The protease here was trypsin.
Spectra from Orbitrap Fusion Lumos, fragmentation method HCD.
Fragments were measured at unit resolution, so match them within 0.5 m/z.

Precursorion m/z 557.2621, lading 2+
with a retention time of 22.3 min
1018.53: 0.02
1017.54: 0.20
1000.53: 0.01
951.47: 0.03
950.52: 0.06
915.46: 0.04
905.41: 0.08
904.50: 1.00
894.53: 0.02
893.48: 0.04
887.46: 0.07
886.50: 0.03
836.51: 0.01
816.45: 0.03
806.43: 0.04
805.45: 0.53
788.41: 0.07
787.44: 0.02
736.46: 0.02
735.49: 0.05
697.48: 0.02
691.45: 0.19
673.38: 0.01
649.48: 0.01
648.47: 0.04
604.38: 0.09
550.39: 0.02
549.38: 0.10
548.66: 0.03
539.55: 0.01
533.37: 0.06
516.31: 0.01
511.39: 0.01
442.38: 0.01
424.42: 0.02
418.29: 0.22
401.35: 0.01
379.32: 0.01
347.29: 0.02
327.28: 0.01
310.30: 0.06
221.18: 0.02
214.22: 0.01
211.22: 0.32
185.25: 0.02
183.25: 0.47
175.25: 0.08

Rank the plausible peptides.
- YGGTSVGSTER [near certain, 99%]

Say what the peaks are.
{"175.25": "y1", "549.38": "y5", "550.39": "y5 M+1", "604.38": "b7-H2O", "648.47": "y6", "649.48": "y6 M+1", "691.45": "b8-H2O", "735.49": "y7", "736.46": "y7 M+1", "893.48": "y9", "894.53": "y9 M+1", "950.52": "y10", "951.47": "y10 M+1"}

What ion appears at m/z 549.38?
The peak at m/z 549.38 is y5: the last 5 residues (GSTER), charge 1+.

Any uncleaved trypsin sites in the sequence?
None were missed.